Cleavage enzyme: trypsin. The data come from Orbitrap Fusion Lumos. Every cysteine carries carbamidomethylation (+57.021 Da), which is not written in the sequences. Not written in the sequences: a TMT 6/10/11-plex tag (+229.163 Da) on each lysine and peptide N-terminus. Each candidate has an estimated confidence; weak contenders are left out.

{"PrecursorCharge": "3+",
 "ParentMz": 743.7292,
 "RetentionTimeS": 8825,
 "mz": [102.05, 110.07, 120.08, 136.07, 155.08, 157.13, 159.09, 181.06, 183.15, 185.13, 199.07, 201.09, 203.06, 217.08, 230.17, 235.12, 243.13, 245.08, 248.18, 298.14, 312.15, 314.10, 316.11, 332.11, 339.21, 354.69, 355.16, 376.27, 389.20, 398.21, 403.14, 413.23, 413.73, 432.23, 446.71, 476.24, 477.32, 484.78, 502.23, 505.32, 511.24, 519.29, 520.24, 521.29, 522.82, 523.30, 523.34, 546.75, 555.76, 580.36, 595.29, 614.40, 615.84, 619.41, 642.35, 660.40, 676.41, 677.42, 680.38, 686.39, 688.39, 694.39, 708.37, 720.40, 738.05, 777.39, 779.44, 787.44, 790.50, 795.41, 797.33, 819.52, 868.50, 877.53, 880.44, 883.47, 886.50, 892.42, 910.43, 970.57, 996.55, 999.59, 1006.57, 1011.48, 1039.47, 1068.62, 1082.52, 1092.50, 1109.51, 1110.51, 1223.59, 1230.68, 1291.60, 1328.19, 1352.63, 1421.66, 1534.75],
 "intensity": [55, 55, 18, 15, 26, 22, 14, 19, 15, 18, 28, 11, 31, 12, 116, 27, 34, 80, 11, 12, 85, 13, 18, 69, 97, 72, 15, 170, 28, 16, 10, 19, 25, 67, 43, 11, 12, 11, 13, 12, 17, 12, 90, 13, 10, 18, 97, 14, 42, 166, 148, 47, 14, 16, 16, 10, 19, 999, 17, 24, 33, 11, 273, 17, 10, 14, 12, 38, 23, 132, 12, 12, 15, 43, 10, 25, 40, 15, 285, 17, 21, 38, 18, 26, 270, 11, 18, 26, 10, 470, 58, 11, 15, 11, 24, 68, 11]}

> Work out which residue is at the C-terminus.
It is lysine (K).

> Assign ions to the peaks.
mz,ion
677.42,y4
1110.51,b8
910.43,b6
708.37,b4
1039.47,b7
376.27,y1
580.36,y3
595.29,b3
795.41,b5
230.17,tag ion
339.21,y4++
523.34,y2
245.08,int. DE
332.11,int. SDE
1421.66,b11-H2O
432.23,b2
1223.59,b9
102.05,immonium E
877.53,y6
243.13,int. LE
203.06,int. SD
199.07,int. ES-H2O
155.08,int. PG
1011.48,a7
1092.50,b8-H2O
1352.63,b10
790.50,y5
157.13,int. AL-CO
316.11,int. DEA
120.08,immonium F
1082.52,a8
1006.57,y7
185.13,int. AL
680.38,a4
892.42,b6-H2O
136.07,immonium Y
777.39,b5-H2O
314.10,int. SDE-H2O
217.08,int. ES
1534.75,b12-H2O
201.09,int. EA
738.05,precursor-NH3+++
403.14,int. SDEA

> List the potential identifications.
SDYISDEALESLPGFK (99%)

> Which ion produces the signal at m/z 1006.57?
m/z 1006.57 = y7; the last 7 residues (ESLPGFK), charge 1+.